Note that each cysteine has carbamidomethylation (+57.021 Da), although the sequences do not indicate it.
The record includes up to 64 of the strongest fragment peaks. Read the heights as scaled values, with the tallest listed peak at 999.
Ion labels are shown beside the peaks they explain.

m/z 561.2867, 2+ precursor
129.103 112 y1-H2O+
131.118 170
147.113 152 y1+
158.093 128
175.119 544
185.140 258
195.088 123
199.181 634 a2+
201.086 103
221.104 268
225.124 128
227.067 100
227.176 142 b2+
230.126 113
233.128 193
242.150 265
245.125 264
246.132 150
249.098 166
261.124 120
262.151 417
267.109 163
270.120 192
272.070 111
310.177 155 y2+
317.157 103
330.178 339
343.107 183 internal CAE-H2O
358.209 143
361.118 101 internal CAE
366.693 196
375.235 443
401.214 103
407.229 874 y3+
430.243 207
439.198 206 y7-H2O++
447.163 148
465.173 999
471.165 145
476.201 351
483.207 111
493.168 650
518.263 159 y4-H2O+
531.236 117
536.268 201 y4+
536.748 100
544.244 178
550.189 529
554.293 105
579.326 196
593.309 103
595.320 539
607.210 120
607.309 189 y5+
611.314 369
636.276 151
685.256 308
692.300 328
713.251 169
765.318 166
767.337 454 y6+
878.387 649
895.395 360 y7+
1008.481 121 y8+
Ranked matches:
1. LLQCAEPYK (99%)
Mods: only the fixed ones
Precursor error: +0.1 ppm
Backbone bonds with an ion: 8 of 8
Protein match: Periaxin (PRX, Q9BXM0)
Location: 83-91
Species: Homo sapiens

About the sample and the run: The origin of the sample is Homo sapiens. Sample conditions: material: lens fiber cells; extract: urea-insoluble fraction. Digested with trypsin. Fragmentation was carried out by HCD, with Q Exactive as the instrument.